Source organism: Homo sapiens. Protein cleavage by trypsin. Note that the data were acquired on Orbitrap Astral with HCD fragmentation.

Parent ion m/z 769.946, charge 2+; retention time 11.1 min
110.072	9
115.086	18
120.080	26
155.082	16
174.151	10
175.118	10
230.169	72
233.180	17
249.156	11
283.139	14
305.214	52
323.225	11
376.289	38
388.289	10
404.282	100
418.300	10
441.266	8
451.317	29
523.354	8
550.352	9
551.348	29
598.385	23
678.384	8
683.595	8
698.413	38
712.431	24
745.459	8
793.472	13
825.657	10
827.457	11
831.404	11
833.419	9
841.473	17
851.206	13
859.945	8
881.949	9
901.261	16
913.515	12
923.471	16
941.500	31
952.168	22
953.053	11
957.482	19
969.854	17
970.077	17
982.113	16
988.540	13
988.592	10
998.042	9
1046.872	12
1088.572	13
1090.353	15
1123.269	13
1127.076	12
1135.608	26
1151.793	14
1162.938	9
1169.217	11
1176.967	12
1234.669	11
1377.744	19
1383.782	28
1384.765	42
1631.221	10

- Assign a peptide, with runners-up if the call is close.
  1) (tmtpro)-VFFENFK(tmtpro) - 99%

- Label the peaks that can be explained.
  404.282  b1
305.214  tag ion
376.289  a1
698.413  b3
941.500  b5
551.348  b2
451.317  y1
120.080  imm(F)
1135.608  y6
712.431  y3
598.385  y2
841.473  y4
1088.572  b6
988.540  y5
827.457  b4
523.354  a2

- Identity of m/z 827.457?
  For m/z 827.457, the assignment is b4: the first 4 residues (VFFE), charge 1+.

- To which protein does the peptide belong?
  Periaxin (PRX, Q9BXM0), residues 70 to 76.

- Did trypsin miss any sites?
  Count: 0.

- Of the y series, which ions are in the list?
  y1, y2, y3, y4, y5 and y6.